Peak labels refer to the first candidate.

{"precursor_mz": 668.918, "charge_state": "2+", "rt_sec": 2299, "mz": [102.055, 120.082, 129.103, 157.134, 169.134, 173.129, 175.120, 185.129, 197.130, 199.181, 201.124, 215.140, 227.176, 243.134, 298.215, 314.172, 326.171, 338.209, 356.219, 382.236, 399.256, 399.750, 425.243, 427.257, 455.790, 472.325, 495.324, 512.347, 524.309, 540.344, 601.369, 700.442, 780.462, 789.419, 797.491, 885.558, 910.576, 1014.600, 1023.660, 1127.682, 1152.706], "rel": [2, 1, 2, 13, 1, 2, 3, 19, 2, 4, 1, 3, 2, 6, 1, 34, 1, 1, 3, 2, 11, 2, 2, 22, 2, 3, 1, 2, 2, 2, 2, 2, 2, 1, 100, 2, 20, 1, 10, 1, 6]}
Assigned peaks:
ion	m/z
y1 +R	175.12
y4 +VVV	472.33
y5 +E	601.37
y6 +V	700.44
y7 +P	797.49
y8 +I	910.58
y8^2	455.79
y9 +I	1023.66
y10 +E	1152.71
b2 +AL	185.13
b3 +E	314.17
b4 +I	427.26
b5 +I	540.34
y7-NH3	780.46
a2	157.13
a5	512.35
int. PV-CO	169.13
int. PV	197.13
int. II-CO	199.18
int. LE-CO	215.14
int. II	227.18
int. LE	243.13
int. VVV	298.22
int. PVE	326.17
int. LEI-H2O	338.21
int. LEI	356.22
int. PVEV	425.24
int. PVEVV	524.31
imm. E	102.06
Hits:
1. ALEIIPVEVVVR: 0.99
PTMs: none
Formula: C62H109N15O17
Calculated mass: 1335.8126 Da
Intensity explained: 91%
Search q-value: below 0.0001
From protein: Phosphoribosylaminoimidazole-succinocarboxamide synthase (purC, A0A1M6IVI9)
Position in protein: 83-94
Residues whose order the peaks leave open: A1-L2

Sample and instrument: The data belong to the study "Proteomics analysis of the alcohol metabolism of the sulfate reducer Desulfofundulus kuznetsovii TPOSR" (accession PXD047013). Taxonomy: Desulfofundulus sp. TPOSR. Experimental condition: strain: TPOSR (DSM 110707); genome: GCF_011393055.1; material: cells; treatment: lactate (20 mM) as electron donor; time: mid-exponential phase. The proteins were cleaved with trypsin. The fragmentation method was HCD, and the measurements were made on Orbitrap Exploris 480.